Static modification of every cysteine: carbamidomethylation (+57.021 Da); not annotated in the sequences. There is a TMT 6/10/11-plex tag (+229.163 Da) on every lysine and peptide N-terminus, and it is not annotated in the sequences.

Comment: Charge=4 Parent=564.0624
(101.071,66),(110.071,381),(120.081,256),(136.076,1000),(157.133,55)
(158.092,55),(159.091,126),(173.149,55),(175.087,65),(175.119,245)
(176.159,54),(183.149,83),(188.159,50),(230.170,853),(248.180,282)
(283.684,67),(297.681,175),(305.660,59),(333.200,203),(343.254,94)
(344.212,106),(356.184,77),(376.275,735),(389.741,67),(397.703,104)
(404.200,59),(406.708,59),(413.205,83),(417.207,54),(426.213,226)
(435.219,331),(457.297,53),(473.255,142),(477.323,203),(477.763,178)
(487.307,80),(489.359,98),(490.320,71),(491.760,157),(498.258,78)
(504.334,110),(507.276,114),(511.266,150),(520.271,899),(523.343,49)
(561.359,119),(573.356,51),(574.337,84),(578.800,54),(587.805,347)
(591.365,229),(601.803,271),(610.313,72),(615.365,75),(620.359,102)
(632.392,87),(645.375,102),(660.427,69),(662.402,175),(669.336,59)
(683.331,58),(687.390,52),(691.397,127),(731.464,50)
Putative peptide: AGDHTTGLGYYLLANTK [99%]
Modifications: only the fixed ones; Chemical formula: C96[13C]8H163N23[15N]2O30; Theoretical neutral mass: 2252.2207 Da; Explained intensity: 60%; Source protein: MAM domain-containing protein 2 (MAMDC2, Q7Z304); Protein positions: 372-388; Protein's organism: Homo sapiens; Neutral mass: 2252.220 Da; Order not shown by the fragments: A1-D3
Matched peaks: [(110.071, "Imm-H"), (136.076, "Imm-Y"), (230.170, "cleaved tag"), (305.660, "b4^2+"), (356.184, "b5^2+"), (376.275, "y1"), (397.703, "b6-18^2+"), (406.708, "b6^2+"), (426.213, "b7-18^2+"), (435.219, "b7^2+"), (473.255, "b3"), (477.323, "y2"), (491.760, "b8^2+"), (511.266, "b9-18^2+"), (520.271, "b9^2+"), (573.356, "y3-18"), (574.337, "y3-17"), (591.365, "y3"), (601.803, "b10^2+"), (610.313, "b4"), (645.375, "y4-17"), (662.402, "y4"), (683.331, "b11^2+")]

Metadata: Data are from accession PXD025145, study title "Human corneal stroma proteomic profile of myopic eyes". Material from Homo sapiens was analysed. Sample conditions: run type: fraction series; material: corneal stroma tissue (surgical lenticule); clinical group: myopia; tmt channels: low myopia (3 pools) and high myopia (3 pools); fraction: fraction 14. The digest was prepared with trypsin. The peptide ions were fragmented by HCD; the mass spectrometer was Q Exactive.